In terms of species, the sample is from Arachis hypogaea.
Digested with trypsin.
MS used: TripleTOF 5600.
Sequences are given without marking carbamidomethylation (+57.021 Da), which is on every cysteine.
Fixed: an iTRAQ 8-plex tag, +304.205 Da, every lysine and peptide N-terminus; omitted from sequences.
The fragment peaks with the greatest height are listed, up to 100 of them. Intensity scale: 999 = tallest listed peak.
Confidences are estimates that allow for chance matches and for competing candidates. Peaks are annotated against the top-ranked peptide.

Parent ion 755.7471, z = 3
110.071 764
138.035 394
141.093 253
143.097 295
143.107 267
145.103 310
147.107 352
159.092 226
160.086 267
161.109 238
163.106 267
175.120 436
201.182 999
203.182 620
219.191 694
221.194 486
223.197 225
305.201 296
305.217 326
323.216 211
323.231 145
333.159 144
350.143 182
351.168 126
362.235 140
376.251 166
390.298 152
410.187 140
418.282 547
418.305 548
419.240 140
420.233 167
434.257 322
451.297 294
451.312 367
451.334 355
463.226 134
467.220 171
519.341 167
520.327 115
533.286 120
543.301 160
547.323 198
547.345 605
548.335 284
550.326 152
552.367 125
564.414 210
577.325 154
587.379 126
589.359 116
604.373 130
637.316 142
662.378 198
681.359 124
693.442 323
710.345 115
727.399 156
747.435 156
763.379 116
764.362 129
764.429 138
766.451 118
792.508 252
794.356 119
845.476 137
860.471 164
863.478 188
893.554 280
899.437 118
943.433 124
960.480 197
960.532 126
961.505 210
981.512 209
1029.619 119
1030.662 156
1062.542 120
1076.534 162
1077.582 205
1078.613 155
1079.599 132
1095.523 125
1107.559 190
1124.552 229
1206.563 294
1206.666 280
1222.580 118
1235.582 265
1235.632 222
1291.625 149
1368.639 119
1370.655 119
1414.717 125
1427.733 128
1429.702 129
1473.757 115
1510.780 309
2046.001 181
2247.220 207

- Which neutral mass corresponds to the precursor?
  2264.219 Da, the result of (m/z minus 1.00728) times 3.

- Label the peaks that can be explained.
  y1 +K	451.312
y3 +EI	693.442
y4 +V	792.508
y5 +T	893.554
b2 +IE	547.345
b5 +PNS	845.476
b6 +D	960.480
b7 +F	1107.559
b8 +Q	1235.632
b10 +HT	1473.757
b13-NH3²⁺	899.437
a1	390.298
a2	519.341
imm H	110.071

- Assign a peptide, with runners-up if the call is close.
  IEPNSDFQHTVEIK
Match probability: 98%

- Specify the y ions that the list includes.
  y1, y3, y4 and y5.

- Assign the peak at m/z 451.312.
  Peak at m/z 451.312, assigned y1: the last residue (K), charge 1+.

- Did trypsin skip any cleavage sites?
  None present.